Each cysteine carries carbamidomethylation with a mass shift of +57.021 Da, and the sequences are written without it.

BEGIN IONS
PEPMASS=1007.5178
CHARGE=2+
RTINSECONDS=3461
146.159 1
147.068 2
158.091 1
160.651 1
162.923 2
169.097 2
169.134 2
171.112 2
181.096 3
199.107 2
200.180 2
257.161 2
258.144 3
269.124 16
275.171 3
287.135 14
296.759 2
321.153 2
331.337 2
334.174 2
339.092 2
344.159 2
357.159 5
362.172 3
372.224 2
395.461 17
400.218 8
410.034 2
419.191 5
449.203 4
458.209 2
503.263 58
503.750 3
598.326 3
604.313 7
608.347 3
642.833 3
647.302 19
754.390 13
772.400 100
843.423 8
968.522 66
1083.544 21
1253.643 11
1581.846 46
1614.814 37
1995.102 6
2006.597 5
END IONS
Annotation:
y7+: 772.400
y9+: 968.522
y4+: 503.263
y15+: 1614.814
y10+: 1083.544
int(PTYGID): 647.302
b3-H2O+: 269.124
b3+: 287.135
y7-H2O+: 754.390
y12+: 1253.643
b4+: 400.218
y5+: 604.313
int(PMQ): 357.159
int(PTYG): 419.191
int(YGID): 449.203
y2+: 275.171
y2-NH3+: 258.144
int(PT-H2O): 181.096
int(PTY): 362.172
a4+: 372.224
int(TPMQ): 458.209
int(PT): 199.107
int(GI): 171.112
int(YGI): 334.174
int(PTY-H2O): 344.159
int(PA): 169.097
y2-H2O+: 257.161
Possible sequences:
1. ASQLPTYGIDPVPATPMQK, probability 0.99
Modified residues: none
Elemental formula: C90H144N22O28S
Calculated mass: 2013.0241 Da
Explained intensity: 79%
Backbone bonds with an ion: 9 of 18
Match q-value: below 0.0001

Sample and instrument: Organism(s): Schistosoma mansoni. Recorded for this sample: material: esophageal fragment of adult worm; time: adult, 45 days after mouse infection. The peptides result from digestion with trypsin. Mass spectrometer: Q Exactive HF.